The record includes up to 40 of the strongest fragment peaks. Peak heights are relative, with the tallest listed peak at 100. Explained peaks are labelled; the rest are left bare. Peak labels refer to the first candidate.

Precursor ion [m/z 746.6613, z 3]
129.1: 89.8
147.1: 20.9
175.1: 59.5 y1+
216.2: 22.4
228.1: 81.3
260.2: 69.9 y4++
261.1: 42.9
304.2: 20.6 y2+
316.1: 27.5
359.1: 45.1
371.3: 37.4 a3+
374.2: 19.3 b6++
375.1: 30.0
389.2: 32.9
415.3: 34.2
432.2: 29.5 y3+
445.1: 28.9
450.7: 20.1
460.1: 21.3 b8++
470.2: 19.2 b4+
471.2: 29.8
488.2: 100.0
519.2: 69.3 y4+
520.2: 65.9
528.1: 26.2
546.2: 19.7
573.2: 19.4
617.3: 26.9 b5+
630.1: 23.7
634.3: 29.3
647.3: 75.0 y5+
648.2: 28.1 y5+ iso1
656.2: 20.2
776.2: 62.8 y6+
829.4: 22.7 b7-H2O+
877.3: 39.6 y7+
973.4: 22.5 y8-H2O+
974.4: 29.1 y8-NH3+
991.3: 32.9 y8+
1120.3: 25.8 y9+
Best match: MK(+42.01)PAM(+15.99)ETAAEENTEQSQER (more likely than not, 80%); M(+15.99)K(+42.01)PAMETAAEENTEQSQER (less likely, 15%)
The site of the modification is ambiguous.
Organism: Mus musculus

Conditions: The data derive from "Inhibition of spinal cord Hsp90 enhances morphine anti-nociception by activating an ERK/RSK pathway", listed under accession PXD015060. The sample material stems from Mus musculus. The sample: material: spinal cord lysate; extract: SDS-PAGE gel slice, in-gel trypsin digest. The mass spectrometer used for acquisition was Orbitrap Fusion Lumos. Fragment tolerance: 0.5 m/z.